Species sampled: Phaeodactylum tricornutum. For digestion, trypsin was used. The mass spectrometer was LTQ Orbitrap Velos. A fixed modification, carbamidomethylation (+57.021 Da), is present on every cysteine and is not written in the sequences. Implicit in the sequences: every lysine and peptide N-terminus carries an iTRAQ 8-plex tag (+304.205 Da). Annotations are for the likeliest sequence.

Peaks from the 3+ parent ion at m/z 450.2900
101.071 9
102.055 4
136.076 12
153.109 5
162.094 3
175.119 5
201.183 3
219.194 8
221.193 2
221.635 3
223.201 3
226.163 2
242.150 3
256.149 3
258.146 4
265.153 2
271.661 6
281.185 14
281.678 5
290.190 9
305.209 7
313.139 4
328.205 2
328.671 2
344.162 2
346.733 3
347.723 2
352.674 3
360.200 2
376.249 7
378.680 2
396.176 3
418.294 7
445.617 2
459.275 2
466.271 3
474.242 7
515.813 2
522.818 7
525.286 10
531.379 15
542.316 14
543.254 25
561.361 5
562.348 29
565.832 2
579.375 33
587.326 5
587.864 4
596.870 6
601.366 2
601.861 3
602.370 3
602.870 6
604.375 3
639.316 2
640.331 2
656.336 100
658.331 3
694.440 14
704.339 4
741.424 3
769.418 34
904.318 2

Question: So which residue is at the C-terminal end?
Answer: R, that is, arginine.

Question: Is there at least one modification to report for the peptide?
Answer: No modifications to list.

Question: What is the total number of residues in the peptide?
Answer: The peptide is 8 residues long.

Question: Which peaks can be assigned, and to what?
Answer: 175.119 y1+ +R | 542.316 y4+ +PNR | 271.661 y4++ | 328.205 y5++ +L | 466.271 y7++ +IY | 418.294 b1+ +L | 531.379 b2+ +I | 694.440 b3+ +Y | 587.864 b7++ | 525.286 y4-NH3+ | 136.076 Y immonium | 305.209 whole tag

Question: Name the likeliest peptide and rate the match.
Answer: LIYLPNRR
How sure: fairly high
Alternative assignments: none

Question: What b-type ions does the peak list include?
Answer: b1, b2, b3 and b7.

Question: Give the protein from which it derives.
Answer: Uncharacterized protein (PTTT1_LOCUS32942, A0A8J9T9E1), residues 233 to 240.

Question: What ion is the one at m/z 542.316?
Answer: Assignment for m/z 542.316: y4+, i.e. the last 4 residues (PNRR), charge 1+.

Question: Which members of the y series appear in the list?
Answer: y1, y4, y5 and y7.